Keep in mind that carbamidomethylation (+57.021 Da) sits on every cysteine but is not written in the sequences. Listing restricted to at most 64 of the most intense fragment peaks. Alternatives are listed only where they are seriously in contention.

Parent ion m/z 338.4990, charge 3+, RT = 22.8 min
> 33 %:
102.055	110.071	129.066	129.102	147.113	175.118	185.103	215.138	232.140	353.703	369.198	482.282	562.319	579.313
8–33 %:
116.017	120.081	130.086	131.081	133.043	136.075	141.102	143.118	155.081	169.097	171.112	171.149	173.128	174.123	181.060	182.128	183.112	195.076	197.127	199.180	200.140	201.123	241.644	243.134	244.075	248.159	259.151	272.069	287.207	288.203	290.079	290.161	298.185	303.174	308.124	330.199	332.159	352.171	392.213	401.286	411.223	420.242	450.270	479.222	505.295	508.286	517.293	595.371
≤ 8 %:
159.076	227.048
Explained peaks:
mz,ion
175.118,y1 +R
232.140,y2 +G
369.198,y3 +H
185.103,y3²⁺
482.282,y4 +I
241.644,y4²⁺
595.371,y5 +L
298.185,y5²⁺
290.079,b2 +EC
352.171,y3-NH3
353.703,y6-H2O²⁺
272.069,b2-H2O
102.055,a1
110.071,imm H
133.043,imm C(cam)
Peptide call: ECELIHGR 99%
Modifications: only the fixed ones | Molecular formula: C41H68N14O14S | Calculated mass: 1012.4760 Da | Precursor mass error: -0.8 ppm | Share of listed intensity explained: 37% | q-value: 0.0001 | Protein: Chlorophyll a-b binding protein, chloroplastic (AXG93_2284s1010, A0A176VRB8) | Measured neutral mass: 1012.475 Da | Order not fixed by the main ion series: E1-C2

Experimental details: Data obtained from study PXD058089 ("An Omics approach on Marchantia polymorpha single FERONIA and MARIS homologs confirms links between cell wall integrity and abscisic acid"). Sample source (organism): Marchantia polymorpha. Sample conditions: run type: fraction series; material: thallus with rhizoids; pooled conditions: Tak-1, Tak-2, Mpfer-1, Mpmri-1; extract: strong cation exchange fractionation; fraction: SCX fraction 7. Digest: trypsin. Note that the data were acquired on Q Exactive Plus with HCD fragmentation.